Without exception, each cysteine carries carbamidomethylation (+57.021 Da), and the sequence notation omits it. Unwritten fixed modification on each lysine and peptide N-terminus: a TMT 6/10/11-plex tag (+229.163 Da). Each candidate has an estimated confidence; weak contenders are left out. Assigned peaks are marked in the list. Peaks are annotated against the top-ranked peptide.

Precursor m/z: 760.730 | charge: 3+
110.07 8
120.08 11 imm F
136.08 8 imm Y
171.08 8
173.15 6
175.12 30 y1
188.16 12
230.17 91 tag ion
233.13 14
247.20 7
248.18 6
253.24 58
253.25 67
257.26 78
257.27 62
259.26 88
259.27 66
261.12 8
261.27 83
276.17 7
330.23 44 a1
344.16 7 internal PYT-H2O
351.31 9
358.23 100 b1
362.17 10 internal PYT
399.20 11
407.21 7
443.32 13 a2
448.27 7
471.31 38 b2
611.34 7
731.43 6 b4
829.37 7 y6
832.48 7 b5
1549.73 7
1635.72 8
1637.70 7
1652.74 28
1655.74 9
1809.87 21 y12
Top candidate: QIPYTMMKFACFER
Conf.: 90%
Modifications: only the fixed ones
Elemental formula: C98[13C]8H164N22[15N]2O25S3
Theoretical neutral mass: 2279.1671 Da
Explained intensity: 37%
Bond coverage: 6 of 13
From protein: Solute carrier family 25 (Mitochondrial phosphate transporter), member 3 (MGAL_10B006256, A0A8B6FIW7)
Protein positions: 253-266
Organism: Mytilus galloprovincialis
Order taken from the database: P3-Y4, M6-K8, F9-E13

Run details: Sample origin: Mytilus galloprovincialis. Experimental condition: material: oocytes; multiplexed conditions: seawater control, DMSO 1.5 M, ethylene glycol 1.5 M, each cryoprotectant with flash freezing or monitored slow freezing; fraction: 8. enzyme=trypsin. Tandem mass spectra were obtained on LTQ Orbitrap Elite.